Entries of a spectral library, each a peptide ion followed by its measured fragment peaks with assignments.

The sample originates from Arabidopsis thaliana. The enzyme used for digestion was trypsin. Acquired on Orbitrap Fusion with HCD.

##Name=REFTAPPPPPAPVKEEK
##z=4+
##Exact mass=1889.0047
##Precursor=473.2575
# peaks
120.080   779 [imm(F)]
122.501   195
126.054   1632
129.101   1439 [y1-H2O]
136.075   582
141.102   514 [int. AP-CO]
147.076   406
147.113   369 [y1]
167.117   808 [int. PP-CO]
169.096   362 [int. AP]
169.881   243
181.631   1836
195.112   1344 [int. PP]
222.060   327
235.254   292
236.057   350
241.130   396
258.144   555 [y2-H2O]
258.631   738 [b4-H2O++]
261.122   315
266.149   345 [int. APP]
276.156   555 [y2]
278.579   273
286.150   795 [b2]
302.077   455
325.221   456 [int. PVK]
351.682   381 [b6++]
363.201   792 [int. APPP]
364.540   468 [y10+++]
365.209   1115 [y6++]
387.187   587 [y3-H2O]
389.218   1344 [int. PPPP]
396.893   627 [y11+++]
397.563   372
405.197   386 [y3]
429.243   556 [y12+++]
429.575   601 [y12+++ iso1]
433.220   491 [b3]
449.251   956 [y8++]
454.263   345 [int. PVKE]
488.775   785 [y9-H2O++]
489.269   339 [y9-NH3++]
490.241   494
497.781   6069 [y9++]
506.273   641 [a4]
516.255   2256 [b4-H2O]
533.283   1665
534.267   2307 [b4]
535.263   436
538.445   307
546.307   3689 [y10++]
557.301   622
559.308   414
561.278   1011
577.308   5082 [a5]
587.299   576 [b5-H2O]
594.834   1640 [y11++]
595.335   1700 [y11++ iso1]
605.302   9999 [b5]
632.367   364 [y5]
729.411   2464 [y6]
800.441   1021 [y7]
849.268   313
897.503   2734 [y8]
994.555   2068 [y9]
1091.617   992 [y10]
1175.967   336
1787.933   365
Match confidence: firm, 99%